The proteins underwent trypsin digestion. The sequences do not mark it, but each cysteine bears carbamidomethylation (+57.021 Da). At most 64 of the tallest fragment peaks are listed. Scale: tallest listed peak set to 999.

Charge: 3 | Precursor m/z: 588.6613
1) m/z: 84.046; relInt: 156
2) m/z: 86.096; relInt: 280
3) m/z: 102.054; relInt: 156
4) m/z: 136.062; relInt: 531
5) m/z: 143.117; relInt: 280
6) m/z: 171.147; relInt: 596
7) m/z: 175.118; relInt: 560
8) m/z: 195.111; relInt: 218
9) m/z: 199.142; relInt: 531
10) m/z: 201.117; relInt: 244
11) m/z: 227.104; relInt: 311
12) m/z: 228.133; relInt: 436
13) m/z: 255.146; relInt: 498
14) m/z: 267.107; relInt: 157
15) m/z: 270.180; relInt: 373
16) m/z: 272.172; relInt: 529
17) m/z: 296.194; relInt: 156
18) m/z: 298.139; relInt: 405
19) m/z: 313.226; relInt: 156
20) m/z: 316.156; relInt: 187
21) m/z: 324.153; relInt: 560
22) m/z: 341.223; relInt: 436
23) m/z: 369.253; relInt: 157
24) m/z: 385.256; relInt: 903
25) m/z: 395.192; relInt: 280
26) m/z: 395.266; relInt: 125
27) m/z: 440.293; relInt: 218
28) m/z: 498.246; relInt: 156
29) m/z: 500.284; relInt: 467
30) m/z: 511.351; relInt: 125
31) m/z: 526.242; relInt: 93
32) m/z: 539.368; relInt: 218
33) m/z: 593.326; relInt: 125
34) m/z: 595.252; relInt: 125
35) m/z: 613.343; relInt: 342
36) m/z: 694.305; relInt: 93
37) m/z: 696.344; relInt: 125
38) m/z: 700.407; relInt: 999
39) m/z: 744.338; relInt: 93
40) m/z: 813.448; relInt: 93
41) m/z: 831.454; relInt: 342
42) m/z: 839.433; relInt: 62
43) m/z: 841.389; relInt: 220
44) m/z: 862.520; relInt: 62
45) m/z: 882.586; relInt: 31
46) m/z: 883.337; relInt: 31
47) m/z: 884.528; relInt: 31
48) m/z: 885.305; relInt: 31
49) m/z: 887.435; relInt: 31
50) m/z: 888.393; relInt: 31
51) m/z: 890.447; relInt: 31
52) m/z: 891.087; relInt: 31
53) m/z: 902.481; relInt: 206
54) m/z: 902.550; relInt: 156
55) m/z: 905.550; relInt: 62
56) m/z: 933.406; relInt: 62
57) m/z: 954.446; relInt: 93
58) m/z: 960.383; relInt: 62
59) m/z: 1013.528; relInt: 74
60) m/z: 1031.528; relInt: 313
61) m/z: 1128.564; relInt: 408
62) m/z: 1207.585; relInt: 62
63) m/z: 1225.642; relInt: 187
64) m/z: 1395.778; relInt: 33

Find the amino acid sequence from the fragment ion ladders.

In neutral form, the 3+ precursor at m/z 588.6613 has a mass of 1762.962 Da.

y ions, from the C-terminus, starting at water plus a proton (19.018):
y1 175.118: +156.100 = R
y2 272.172: +97.054 = P
y3 385.256: +113.084 = L/I
y4 500.284: +115.028 = D
y6 700.407: +200.123 = a gap (could be L/I + S, or T + V, in either order)
y7 831.454: +131.047 = M
y8 902.481: +71.027 = A
y9 1031.528: +129.047 = E
y10 1128.564: +97.036 = P
Between the last y ion and the whole peptide (MH+): 635.41 = residues left unassigned

Reading the b ions from the N-terminus, with a proton (1.007) as the start:
b2 199.142: +198.135 = maybe V + V
b3 270.180: +71.038 = A
b4 369.253: +99.073 = V
b6 539.368: +170.115 = a gap (could be A + V, or G + L/I, in either order)
b ion 862.520: +323.152 = a gap (could be H + W, in either order)

From b 539.368, y 1128.564 and the neutral mass: 97.04 = P

Result: (198.135 Da)AV(170.115 Da)PPEAM(200.123 Da)DLPR, incomplete where a mass is shown. Mass does not tell L from I, so L stands for either.

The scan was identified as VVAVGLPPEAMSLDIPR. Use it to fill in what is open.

Gap 198.135 -> VV (198.137)
Gap 170.115 -> GL (170.106)
Gap 200.123 -> SL (200.116)
The whole peptide comes to 1762.965 Da, against 1762.962 measured.

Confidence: 99%
Fragment assignments:
84.046 → immonium E-H2O
86.096 → immonium L/I
102.054 → immonium E
171.147 → a2
175.118 → y1
195.111 → int. PP
199.142 → b2
227.104 → int. PE
228.133 → int. AVG
255.146 → y2-NH3
270.180 → b3
272.172 → y2
298.139 → int. PEA
316.156 → int. SLD
324.153 → int. PPE
341.223 → int. AVGL
369.253 → b4
385.256 → y3
395.192 → int. PPEA
500.284 → y4
526.242 → int. PPEAM
539.368 → b6
613.343 → y5
700.407 → y6
813.448 → y7-H2O
831.454 → y7
862.520 → b9
902.481 → y8
1013.528 → y9-H2O
1031.528 → y9
1128.564 → y10
1207.585 → y11-H2O
1225.642 → y11
1395.778 → y13